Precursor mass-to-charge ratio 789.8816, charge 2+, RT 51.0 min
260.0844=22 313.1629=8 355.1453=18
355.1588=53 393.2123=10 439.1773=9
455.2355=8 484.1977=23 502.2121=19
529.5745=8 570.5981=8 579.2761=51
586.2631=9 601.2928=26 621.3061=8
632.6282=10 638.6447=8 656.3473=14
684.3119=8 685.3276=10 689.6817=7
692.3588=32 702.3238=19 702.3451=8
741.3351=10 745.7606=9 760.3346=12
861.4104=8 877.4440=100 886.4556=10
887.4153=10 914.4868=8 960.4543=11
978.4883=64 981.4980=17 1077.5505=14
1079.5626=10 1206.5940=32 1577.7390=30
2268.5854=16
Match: DGSLEVTGQLGEVM(ox)K
Certainty: confident
PTMs: oxidation on M14
Formula: C65H111N17O26S
Monoisotopic mass: 1577.7607 Da
Backbone bonds with an ion: 8 of 14
Source protein: Lon protease homolog, mitochondrial (LONP1, Q59HJ6)
Protein's organism: Bos taurus
Peak labels:
- 393.2123: y3
- 579.2761: y5
- 692.3588: y6
- 877.4440: y8
- 978.4883: y9
- 1077.5505: y10
- 1206.5940: y11
- 260.0844: b3
- 502.2121: b5
- 702.3238: b7
- 887.4153: b9
- 914.4868: y9-CH4SO
- 355.1588: b4-H2O
- 484.1977: b5-H2O
- 684.3119: b7-H2O
- 741.3351: b8-H2O

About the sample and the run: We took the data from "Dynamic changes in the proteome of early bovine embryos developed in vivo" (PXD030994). Sample organism: Bos taurus. The study follows proteome changes across preimplantation development of bovine embryos produced in vivo in superovulated, inseminated donor cows. Pools of embryos at successive stages (8-12 cell, morula, compact morula, blastocyst in these runs) were compared by label-free spectral counting, with pairwise comparisons between consecutive stages. Conditions of this sample: strain: Holstein (donor dams); material: pooled embryos; setting: developed in vivo; time: blastocyst. Digestion enzyme: trypsin. MS used: timsTOF Pro.